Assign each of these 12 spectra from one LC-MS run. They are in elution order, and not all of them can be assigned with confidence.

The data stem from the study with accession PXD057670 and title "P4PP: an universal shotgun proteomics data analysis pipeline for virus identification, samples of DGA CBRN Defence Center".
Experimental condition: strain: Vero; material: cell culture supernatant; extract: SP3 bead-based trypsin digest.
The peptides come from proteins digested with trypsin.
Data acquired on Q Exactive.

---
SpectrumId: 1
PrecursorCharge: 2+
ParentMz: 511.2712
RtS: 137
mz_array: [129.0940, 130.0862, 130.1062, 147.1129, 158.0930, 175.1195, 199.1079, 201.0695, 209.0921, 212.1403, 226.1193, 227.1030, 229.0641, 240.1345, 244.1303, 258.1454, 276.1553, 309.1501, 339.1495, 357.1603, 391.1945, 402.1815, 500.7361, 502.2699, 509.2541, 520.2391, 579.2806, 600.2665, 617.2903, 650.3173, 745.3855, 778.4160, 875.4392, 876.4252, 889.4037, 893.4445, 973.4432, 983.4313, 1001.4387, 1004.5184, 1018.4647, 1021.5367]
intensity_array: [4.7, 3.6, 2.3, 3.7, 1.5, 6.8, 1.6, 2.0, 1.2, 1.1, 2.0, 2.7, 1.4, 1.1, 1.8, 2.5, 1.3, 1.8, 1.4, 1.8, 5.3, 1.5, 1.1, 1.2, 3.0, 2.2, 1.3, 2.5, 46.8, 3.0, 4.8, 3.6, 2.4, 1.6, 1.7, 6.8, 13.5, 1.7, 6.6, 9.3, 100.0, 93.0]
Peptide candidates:
1) KDKATCVEK [strong, 90%]
Intensity explained: 36%; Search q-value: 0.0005; Order not shown by the fragments: T5-V7
Explained peaks: 130.0862 -> y1-NH3+ | 147.1129 -> y1+ | 226.1193 -> b2-H2O+ | 227.1030 -> b2-NH3+ | 244.1303 -> b2+ | 258.1454 -> y2-H2O+ | 276.1553 -> y2+ | 502.2699 -> parent-H2O++ | 579.2806 -> y5+ | 650.3173 -> y6+ | 778.4160 -> y7+ | 875.4392 -> b8+ | 876.4252 -> y8-NH3+ | 893.4445 -> y8+ | 1021.5367 -> parent+

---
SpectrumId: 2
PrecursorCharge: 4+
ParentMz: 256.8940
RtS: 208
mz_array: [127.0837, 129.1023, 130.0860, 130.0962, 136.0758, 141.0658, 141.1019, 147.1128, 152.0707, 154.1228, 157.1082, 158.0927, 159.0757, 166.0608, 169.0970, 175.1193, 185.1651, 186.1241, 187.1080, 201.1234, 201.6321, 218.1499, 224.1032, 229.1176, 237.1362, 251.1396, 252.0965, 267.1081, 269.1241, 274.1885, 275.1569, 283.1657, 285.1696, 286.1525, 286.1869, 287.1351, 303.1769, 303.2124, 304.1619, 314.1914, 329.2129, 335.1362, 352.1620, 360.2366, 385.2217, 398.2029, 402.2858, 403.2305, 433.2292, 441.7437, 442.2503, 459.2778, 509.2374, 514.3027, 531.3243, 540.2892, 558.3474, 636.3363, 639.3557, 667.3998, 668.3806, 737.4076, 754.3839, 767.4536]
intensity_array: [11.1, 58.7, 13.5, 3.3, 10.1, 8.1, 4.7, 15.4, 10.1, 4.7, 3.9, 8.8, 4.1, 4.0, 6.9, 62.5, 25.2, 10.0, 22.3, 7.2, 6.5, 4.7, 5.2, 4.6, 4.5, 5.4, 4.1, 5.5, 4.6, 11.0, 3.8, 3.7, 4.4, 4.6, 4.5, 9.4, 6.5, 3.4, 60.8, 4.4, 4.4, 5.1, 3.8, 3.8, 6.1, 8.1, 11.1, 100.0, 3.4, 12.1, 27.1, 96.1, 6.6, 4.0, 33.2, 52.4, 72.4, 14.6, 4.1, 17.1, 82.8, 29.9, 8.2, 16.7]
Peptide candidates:
1) AADVHEVRK [moderate, 65%]
2) KAADVHEVR [very weak, 25%]
More than one peptide fits the precursor and some of the fragments.
Explained peaks (top candidate): 129.1023 -> y1-H2O+ | 130.0860 -> y1-NH3+ | 147.1128 -> y1+ | 286.1869 -> y2-NH3+ | 303.2124 -> y2+ | 402.2858 -> y3+ | 433.2292 -> y7-NH3++ | 441.7437 -> y7++ | 514.3027 -> y4-NH3+ | 531.3243 -> y4+ | 668.3806 -> y5+ | 767.4536 -> y6+

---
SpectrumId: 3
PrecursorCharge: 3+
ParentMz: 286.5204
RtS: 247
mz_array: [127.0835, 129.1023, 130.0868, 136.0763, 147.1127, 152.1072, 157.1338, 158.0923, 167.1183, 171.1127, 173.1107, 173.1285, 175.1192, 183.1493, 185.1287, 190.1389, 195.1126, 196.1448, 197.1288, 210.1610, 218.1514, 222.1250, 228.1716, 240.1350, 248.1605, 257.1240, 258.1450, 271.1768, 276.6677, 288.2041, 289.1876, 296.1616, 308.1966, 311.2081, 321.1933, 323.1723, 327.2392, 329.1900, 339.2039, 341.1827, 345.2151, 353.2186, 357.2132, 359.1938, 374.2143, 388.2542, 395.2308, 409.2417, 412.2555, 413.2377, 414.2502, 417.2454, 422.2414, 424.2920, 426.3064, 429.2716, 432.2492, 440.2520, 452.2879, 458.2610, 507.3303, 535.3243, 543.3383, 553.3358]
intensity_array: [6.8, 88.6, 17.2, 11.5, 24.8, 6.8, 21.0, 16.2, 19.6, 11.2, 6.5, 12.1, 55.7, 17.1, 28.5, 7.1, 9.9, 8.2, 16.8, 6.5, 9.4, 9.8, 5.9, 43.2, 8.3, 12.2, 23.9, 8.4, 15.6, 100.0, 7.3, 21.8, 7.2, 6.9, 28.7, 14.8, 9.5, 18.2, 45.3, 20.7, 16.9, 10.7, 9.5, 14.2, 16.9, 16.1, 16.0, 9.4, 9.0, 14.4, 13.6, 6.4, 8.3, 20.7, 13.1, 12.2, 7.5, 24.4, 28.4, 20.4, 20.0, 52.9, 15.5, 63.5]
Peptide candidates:
1) KVVVSPTK [strong, 90%]
Intensity explained: 16%; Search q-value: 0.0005; Order not shown by the fragments: K1-V2
Explained peaks: 129.1023 -> y1-H2O+ | 130.0868 -> y1-NH3+ | 147.1127 -> y1+ | 173.1107 -> y3++ | 210.1610 -> b2-H2O+ | 228.1716 -> b2+ | 248.1605 -> y2+ | 327.2392 -> b3+ | 345.2151 -> y3+ | 426.3064 -> b4+ | 432.2492 -> y4+

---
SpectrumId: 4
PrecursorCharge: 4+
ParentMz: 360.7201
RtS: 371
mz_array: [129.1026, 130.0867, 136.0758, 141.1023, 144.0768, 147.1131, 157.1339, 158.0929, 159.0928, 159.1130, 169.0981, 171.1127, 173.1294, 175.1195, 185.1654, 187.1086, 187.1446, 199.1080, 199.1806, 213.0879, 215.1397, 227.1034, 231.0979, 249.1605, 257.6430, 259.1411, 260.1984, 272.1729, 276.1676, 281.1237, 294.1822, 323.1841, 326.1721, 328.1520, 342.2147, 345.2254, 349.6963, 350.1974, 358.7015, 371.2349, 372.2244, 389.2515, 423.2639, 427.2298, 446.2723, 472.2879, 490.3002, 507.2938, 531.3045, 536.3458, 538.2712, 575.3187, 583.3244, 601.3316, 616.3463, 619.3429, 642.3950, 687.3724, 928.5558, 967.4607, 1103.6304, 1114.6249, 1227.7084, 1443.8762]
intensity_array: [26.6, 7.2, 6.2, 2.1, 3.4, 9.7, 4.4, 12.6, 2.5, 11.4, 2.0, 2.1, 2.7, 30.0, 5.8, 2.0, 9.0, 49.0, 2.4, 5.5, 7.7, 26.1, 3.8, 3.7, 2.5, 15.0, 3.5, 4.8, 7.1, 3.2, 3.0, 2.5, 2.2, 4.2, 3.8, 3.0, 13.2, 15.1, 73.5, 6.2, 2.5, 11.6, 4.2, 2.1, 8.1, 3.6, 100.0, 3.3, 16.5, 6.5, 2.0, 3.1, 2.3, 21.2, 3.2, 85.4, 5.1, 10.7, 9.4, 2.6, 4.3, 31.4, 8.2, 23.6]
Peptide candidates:
1) VLLGETGKEKLPR [strong, 90%]
Intensity explained: 14%; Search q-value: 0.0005; Order not shown by the fragments: V1-L2, G4-E5, T6-K8, E9-L11
Explained peaks: 158.0929 -> y1-NH3+ | 175.1195 -> y1+ | 185.1654 -> a2+ | 272.1729 -> y2+ | 642.3950 -> y5+ | 928.5558 -> y8+ | 1114.6249 -> y10+ | 1227.7084 -> y11+

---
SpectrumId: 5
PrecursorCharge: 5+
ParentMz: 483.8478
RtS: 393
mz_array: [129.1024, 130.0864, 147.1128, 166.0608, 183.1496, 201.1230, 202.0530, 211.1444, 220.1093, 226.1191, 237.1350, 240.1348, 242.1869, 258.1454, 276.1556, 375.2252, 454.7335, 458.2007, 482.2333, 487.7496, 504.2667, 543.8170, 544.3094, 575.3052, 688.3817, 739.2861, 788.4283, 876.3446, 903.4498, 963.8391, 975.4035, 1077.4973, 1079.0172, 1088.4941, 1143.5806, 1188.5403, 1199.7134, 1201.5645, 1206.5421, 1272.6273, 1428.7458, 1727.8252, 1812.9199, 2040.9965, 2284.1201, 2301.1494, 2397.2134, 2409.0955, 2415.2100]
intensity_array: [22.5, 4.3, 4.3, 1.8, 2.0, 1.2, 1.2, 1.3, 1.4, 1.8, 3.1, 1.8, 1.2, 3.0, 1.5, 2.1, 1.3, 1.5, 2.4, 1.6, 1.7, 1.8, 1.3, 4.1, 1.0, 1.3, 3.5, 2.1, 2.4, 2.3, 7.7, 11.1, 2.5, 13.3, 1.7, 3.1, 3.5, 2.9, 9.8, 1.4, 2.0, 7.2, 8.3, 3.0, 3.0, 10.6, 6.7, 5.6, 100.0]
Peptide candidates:
1) LKECCDKPLLEKSHCIAEVEK [strong, 90%]
Intensity explained: 57%; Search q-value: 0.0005; Order not shown by the fragments: L1-K2, E3-L10, K12-C15
Explained peaks: 129.1024 -> y1-H2O+ | 130.0864 -> y1-NH3+ | 147.1128 -> y1+ | 242.1869 -> b2+ | 258.1454 -> y2-H2O+ | 276.1556 -> y2+ | 375.2252 -> y3+ | 504.2667 -> y4+ | 575.3052 -> y5+ | 688.3817 -> y6+ | 1079.0172 -> y19-NH3++ | 1143.5806 -> b10+ | 1272.6273 -> b11+ | 1727.8252 -> b15+ | 2040.9965 -> b18+ | 2284.1201 -> y20-H2O+ | 2415.2100 -> parent+

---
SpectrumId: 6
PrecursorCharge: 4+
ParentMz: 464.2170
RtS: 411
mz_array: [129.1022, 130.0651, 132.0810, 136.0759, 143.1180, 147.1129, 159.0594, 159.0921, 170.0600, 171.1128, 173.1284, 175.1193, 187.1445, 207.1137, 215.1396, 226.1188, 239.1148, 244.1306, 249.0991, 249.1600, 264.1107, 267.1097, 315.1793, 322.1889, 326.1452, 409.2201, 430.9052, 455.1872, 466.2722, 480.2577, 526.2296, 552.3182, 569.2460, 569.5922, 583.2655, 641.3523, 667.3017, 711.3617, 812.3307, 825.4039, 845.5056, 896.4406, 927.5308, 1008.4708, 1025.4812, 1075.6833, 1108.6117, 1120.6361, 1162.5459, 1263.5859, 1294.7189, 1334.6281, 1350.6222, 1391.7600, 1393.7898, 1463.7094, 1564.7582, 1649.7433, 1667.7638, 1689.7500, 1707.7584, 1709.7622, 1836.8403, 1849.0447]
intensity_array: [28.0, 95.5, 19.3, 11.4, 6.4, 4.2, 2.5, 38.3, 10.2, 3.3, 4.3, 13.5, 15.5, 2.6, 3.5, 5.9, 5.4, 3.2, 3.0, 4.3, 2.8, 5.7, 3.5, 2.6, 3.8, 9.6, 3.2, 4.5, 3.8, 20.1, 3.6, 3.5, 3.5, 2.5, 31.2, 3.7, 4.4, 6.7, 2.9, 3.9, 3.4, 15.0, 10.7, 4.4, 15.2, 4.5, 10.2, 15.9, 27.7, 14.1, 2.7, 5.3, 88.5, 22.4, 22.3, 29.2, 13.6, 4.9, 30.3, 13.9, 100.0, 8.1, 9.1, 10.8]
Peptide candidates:
1) WCTISTHEANKCASFR [very strong, 99%]
Intensity explained: 46%; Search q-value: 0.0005; Order not shown by the fragments: none
Explained peaks: 159.0921 -> imm W | 175.1193 -> y1+ | 187.1445 -> internal TI-CO | 215.1396 -> internal TI | 239.1148 -> internal TH | 249.0991 -> internal HE-H2O | 267.1097 -> internal HE | 322.1889 -> y2+ | 326.1452 -> internal STH | 409.2201 -> y3+ | 455.1872 -> internal STHE | 480.2577 -> y4+ | 583.2655 -> y5+ | 667.3017 -> y12-NH3++ | 711.3617 -> y6+ | 825.4039 -> y7+ | 896.4406 -> y8+ | 1025.4812 -> y9+ | 1162.5459 -> y10+ | 1263.5859 -> y11+ | 1350.6222 -> y12+ | 1463.7094 -> y13+ | 1564.7582 -> y14+ | 1649.7433 -> y15-H2O+ | 1667.7638 -> y15+

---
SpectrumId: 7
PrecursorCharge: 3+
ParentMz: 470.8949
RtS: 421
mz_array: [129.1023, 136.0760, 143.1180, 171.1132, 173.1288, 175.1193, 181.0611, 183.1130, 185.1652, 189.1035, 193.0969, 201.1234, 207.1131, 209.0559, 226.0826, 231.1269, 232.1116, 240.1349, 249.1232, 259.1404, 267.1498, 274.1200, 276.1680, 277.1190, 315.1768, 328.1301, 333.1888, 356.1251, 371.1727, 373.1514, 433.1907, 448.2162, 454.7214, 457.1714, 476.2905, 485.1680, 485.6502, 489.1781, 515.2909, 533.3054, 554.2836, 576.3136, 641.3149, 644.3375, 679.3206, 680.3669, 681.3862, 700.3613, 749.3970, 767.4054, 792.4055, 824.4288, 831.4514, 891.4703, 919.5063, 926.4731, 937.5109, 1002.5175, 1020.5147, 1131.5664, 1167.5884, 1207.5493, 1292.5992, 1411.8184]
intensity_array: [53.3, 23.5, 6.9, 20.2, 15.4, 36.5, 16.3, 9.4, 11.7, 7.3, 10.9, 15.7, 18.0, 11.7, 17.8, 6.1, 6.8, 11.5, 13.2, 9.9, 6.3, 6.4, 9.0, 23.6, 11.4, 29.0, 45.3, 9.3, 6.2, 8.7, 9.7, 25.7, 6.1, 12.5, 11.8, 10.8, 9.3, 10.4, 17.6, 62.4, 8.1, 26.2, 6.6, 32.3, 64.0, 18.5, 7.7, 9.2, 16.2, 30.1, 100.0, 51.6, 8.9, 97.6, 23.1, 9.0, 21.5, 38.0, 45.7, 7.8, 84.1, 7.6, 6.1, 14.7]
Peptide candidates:
1) ENFEVLCKDGTR [very strong, 99%]
Intensity explained: 46%; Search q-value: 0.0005; Order not shown by the fragments: none
Explained peaks: 175.1193 -> y1+ | 226.0826 -> b2-H2O+ | 232.1116 -> internal CK | 249.1232 -> internal FE-CO | 259.1404 -> y2-NH3+ | 276.1680 -> y2+ | 277.1190 -> internal FE | 315.1768 -> y3-H2O+ | 333.1888 -> y3+ | 373.1514 -> b3-H2O+ | 448.2162 -> y4+ | 576.3136 -> y5+ | 641.3149 -> y11++ | 679.3206 -> y6+ | 792.4055 -> y7+ | 891.4703 -> y8+ | 1020.5147 -> y9+ | 1167.5884 -> y10+

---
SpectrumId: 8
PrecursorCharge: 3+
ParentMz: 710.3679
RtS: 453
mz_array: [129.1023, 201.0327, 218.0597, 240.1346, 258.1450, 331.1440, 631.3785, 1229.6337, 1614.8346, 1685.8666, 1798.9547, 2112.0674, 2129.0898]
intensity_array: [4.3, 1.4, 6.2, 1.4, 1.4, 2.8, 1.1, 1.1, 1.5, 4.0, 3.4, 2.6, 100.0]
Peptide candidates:
1) CNLLAEKQYGFCKGSVIQK [strong, 90%]
Intensity explained: 97%; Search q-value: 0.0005; Order not shown by the fragments: C1-N2, E6-Q8, Y9-K13, G14-K19
Explained peaks: 129.1023 -> y1-H2O+ | 201.0327 -> b2-NH3+ | 218.0597 -> b2+ | 258.1450 -> y2-NH3+ | 331.1440 -> b3+ | 631.3785 -> y6+ | 1229.6337 -> y11+ | 1614.8346 -> y14+ | 1685.8666 -> y15+ | 1798.9547 -> y16+ | 2129.0898 -> parent+

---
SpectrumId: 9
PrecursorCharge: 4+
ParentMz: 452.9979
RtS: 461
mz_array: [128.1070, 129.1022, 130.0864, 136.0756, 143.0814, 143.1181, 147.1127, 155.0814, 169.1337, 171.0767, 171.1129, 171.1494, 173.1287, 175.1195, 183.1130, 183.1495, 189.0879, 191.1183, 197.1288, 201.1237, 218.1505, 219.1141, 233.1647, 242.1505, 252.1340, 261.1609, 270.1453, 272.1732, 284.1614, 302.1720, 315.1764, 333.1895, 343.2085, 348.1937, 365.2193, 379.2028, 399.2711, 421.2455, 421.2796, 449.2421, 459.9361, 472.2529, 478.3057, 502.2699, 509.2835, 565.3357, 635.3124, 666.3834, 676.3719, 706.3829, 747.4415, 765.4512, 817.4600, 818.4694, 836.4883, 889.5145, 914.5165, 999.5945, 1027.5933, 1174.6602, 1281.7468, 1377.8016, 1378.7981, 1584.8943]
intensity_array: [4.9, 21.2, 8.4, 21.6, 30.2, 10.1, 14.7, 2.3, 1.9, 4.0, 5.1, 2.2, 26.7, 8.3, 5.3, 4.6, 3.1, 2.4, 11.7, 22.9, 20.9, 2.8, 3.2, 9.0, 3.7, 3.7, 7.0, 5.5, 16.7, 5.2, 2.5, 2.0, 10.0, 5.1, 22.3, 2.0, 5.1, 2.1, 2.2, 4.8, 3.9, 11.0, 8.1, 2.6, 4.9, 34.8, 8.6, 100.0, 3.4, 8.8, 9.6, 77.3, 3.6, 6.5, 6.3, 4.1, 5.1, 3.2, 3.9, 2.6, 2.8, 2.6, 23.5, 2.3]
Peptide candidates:
1) KGKVFQEPLFYEAPR [strong, 90%]
Intensity explained: 12%; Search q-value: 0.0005; Order not shown by the fragments: K1-E7
Explained peaks: 136.0756 -> imm Y | 175.1195 -> y1+ | 272.1732 -> y2+ | 343.2085 -> y3+ | 449.2421 -> b8-NH3++ | 472.2529 -> y4+ | 635.3124 -> y5+ | 817.4600 -> b7+ | 914.5165 -> b8+ | 1027.5933 -> b9+ | 1174.6602 -> b10+

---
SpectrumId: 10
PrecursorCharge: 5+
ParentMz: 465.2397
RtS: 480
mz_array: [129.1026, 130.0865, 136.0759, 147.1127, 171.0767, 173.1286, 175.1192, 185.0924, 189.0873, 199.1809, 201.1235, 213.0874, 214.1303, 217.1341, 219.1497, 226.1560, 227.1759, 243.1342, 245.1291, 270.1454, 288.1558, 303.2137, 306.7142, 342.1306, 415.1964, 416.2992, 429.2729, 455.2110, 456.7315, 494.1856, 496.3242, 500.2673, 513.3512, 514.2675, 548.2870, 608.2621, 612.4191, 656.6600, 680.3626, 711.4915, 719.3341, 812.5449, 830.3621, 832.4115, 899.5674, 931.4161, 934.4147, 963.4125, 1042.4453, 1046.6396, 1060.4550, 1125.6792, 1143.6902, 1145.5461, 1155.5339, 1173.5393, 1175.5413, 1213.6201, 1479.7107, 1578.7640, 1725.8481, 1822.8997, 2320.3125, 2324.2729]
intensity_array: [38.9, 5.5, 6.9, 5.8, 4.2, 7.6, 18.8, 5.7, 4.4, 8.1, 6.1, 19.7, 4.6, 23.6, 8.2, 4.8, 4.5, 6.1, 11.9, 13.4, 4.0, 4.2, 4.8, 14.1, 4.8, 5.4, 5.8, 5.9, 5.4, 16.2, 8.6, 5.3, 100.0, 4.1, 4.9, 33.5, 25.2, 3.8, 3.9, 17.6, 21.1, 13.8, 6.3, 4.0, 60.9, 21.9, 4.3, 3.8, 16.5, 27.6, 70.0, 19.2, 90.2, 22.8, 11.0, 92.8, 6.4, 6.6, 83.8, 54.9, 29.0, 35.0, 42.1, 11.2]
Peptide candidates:
1) ILESGPFVSCVKKTSHMDCIK [strong, 90%]
Intensity explained: 22%; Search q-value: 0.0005; Order not shown by the fragments: E3-G5, S9-K13, T14-I20
Explained peaks: 129.1026 -> y1-H2O+ | 130.0865 -> y1-NH3+ | 147.1127 -> y1+ | 199.1809 -> a2+ | 227.1759 -> b2+ | 500.2673 -> b5+ | 934.4147 -> y8+ | 1479.7107 -> y13+ | 1578.7640 -> y14+ | 1725.8481 -> y15+ | 1822.8997 -> y16+

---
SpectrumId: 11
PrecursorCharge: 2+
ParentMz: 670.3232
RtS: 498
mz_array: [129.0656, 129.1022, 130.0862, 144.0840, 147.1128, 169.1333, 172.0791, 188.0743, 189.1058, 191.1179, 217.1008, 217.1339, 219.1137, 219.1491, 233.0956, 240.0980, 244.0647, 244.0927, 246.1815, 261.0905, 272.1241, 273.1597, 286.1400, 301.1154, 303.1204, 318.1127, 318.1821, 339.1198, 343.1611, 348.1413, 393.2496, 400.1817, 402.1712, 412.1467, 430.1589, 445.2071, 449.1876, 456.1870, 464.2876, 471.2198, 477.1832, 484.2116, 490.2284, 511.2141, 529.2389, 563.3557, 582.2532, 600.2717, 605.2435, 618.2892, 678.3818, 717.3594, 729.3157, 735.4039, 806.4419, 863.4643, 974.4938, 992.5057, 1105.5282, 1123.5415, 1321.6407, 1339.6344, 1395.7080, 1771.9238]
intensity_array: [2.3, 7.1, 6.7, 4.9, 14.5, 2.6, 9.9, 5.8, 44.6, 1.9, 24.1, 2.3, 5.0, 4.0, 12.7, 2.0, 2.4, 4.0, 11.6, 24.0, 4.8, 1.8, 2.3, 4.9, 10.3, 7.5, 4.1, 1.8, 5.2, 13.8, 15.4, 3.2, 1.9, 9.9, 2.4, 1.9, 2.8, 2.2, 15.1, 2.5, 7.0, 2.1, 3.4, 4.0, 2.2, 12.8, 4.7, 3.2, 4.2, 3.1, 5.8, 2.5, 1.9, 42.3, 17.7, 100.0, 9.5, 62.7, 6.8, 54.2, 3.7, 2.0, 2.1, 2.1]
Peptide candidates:
1) CLMEGAGDVAFVK [very strong, 99%]
Intensity explained: 84%; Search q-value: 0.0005; Order not shown by the fragments: C1-L2
Explained peaks: 129.0656 -> internal GA | 129.1022 -> y1-H2O+ | 130.0862 -> y1-NH3+ | 147.1128 -> y1+ | 189.1058 -> a2+ | 191.1179 -> internal AF-CO | 217.1008 -> b2+ | 219.1137 -> internal AF | 233.0956 -> internal ME-CO | 244.0927 -> internal AGD | 246.1815 -> y2+ | 261.0905 -> internal ME | 272.1241 -> internal GDV | 286.1400 -> internal DVA | 301.1154 -> internal GAGD | 318.1127 -> internal MEG | 318.1821 -> internal VAF | 343.1611 -> internal AGDV | 348.1413 -> b3+ | 393.2496 -> y3+ | 449.1876 -> a4+ | 464.2876 -> y4+ | 477.1832 -> b4+ | 563.3557 -> y5+ | 605.2435 -> b6+ | 678.3818 -> y6+ | 735.4039 -> y7+ | 806.4419 -> y8+ | 863.4643 -> y9+ | 974.4938 -> y10-H2O+ | 992.5057 -> y10+ | 1105.5282 -> y11-H2O+ | 1123.5415 -> y11+ | 1339.6344 -> parent+

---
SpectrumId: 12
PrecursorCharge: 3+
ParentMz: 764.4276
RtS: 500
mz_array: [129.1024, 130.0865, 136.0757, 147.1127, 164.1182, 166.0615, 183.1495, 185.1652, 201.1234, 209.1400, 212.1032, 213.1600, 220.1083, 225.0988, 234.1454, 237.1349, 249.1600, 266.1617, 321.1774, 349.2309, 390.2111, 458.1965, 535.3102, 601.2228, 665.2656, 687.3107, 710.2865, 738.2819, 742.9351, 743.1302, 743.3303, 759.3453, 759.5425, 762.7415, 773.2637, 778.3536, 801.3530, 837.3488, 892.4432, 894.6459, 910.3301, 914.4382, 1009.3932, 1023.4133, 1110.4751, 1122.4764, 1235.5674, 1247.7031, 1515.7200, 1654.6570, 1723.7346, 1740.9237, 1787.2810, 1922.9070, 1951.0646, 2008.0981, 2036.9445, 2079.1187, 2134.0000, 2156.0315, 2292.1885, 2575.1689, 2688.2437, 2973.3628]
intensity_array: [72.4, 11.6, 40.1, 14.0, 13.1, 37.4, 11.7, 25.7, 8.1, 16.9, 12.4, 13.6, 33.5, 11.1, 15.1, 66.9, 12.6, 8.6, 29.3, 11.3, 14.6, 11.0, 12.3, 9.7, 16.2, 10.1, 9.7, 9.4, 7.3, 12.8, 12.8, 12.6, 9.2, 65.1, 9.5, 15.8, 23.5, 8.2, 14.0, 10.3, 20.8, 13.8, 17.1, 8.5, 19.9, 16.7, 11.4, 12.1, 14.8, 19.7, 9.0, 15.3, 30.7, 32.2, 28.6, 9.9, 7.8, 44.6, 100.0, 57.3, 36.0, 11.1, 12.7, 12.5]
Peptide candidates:
1) VIAGPISASFTPFDHKVVIHR [strong, 90%]
Intensity explained: 11%; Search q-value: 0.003; Order not shown by the fragments: V1-I2, P5-I6, S7-T11, P12-R21
Explained peaks: 185.1652 -> a2+ | 213.1600 -> b2+ | 1247.7031 -> y10+ | 1740.9237 -> y15+ | 1951.0646 -> y17+ | 2008.0981 -> y18+ | 2079.1187 -> y19+